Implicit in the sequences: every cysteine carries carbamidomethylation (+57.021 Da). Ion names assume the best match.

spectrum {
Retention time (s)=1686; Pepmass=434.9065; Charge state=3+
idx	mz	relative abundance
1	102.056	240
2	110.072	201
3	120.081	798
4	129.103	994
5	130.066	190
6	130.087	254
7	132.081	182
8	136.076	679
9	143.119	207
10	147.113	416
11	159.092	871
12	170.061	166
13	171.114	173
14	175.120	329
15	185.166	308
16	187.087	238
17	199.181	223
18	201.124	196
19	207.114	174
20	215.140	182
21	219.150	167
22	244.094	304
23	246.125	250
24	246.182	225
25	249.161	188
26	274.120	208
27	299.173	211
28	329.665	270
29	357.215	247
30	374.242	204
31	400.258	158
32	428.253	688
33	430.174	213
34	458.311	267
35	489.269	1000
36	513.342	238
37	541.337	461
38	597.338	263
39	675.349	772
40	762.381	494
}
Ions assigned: 147.113 = y1, 246.182 = y2, 374.242 = y3, 489.269 = y4, 675.349 = y5, 762.381 = y6, 428.253 = b4, 541.337 = b5, 129.103 = y1-H2O, 130.087 = y1-NH3, 357.215 = y3-NH3, 329.665 = y5-NH3²⁺, 400.258 = a4, 513.342 = a5, 143.119 = internal-VA-CO, 171.114 = internal-VA, 201.124 = internal-IS, 244.094 = internal-DQ, 246.125 = internal-SW-CO, 274.120 = internal-SW, 430.174 = internal-WDQ, 102.056 = imm. E, 159.092 = imm. W
ID: KVAEISWDQVK
Conf.: almost certain, 99%
Mods: none; Molecular formula: C59H95N15O18; Mass error: -0.2 ppm; Share of listed intensity explained: 66%; Bonds covered: 7 of 10; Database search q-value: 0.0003

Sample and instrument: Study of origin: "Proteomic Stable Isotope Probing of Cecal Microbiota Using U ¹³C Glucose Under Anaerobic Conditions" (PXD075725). Recorded for this sample: organism: mouse cecal microbiota; treatment: 100% U-13C glucose labelling; medium: deoxygenated M9 medium with 0.3 g/L sodium thioglycolate; setting: anaerobic incubation. Proteolytic enzyme: trypsin. How were the spectra acquired? On Orbitrap Fusion Lumos, using HCD.